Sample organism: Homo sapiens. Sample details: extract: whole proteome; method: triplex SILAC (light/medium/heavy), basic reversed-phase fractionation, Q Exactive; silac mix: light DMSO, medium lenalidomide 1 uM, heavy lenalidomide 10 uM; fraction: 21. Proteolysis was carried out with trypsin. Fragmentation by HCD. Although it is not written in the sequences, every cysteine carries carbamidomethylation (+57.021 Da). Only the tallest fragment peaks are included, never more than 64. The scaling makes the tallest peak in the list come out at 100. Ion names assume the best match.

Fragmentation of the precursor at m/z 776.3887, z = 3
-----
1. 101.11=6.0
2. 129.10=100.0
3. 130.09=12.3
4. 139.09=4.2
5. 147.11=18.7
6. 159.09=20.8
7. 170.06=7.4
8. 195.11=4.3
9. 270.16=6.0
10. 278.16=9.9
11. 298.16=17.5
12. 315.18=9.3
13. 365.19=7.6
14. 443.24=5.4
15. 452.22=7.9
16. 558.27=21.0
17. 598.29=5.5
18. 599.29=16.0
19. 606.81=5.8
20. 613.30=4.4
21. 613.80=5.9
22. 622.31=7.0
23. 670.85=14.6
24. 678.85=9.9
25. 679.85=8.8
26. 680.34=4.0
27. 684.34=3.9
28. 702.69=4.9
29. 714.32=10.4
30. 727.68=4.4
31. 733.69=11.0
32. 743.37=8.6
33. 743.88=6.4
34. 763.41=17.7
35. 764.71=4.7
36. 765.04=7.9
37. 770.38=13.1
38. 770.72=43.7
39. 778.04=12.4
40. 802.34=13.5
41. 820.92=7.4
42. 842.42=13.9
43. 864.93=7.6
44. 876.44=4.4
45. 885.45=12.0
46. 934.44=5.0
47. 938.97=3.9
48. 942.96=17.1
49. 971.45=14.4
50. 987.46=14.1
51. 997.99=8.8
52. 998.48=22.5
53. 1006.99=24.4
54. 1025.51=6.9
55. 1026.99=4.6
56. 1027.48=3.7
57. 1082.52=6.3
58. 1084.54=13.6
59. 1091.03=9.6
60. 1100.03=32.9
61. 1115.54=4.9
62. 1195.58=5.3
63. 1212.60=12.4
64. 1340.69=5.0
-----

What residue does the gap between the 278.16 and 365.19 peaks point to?
The match is serine (S): gap 87.03, residue mass 87.03.

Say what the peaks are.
[(147.11, "y1 +K"), (278.16, "y2 +M"), (365.19, "y3 +S"), (452.22, "y4 +S"), (599.29, "y5 +F"), (714.32, "y6 +D"), (842.42, "y7 +K"), (971.45, "y8 +E"), (1084.54, "y9 +L"), (1212.60, "y10 +Q"), (606.81, "y10^2"), (1340.69, "y11 +K"), (670.85, "y11^2"), (763.41, "y13^2 +GK"), (820.92, "y14^2 +D"), (885.45, "y15^2 +E"), (942.96, "y16^2 +D"), (1006.99, "y17^2 +Q"), (1100.03, "y18^2 +W"), (733.69, "y18^3"), (315.18, "b2 +KW"), (443.24, "b3 +Q"), (558.27, "b4 +D"), (802.34, "b6 +ED"), (987.46, "b8 +GK"), (1115.54, "b9 +K"), (622.31, "b10^2 +Q"), (678.85, "b11^2 +L"), (743.37, "b12^2 +E"), (864.93, "b14^2 +KD"), (1025.51, "b17^2 +FSS"), (1091.03, "b18^2 +M"), (129.10, "y1-H2O"), (130.09, "y1-NH3"), (1195.58, "y10-NH3"), (598.29, "y10-NH3^2"), (876.44, "y15-H2O^2"), (934.44, "y16-NH3^2"), (997.99, "y17-H2O^2"), (998.48, "y17-NH3^2"), (298.16, "b2-NH3"), (613.30, "b10-H2O^2"), (613.80, "b10-NH3^2"), (1082.52, "b18-NH3^2"), (101.11, "a1"), (770.38, "prec-H2O^3"), (770.72, "prec-NH3^3"), (159.09, "imm(W)")]

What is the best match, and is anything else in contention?
1. KWQDEDGKKQLEKDFSSMK (confident, 99%)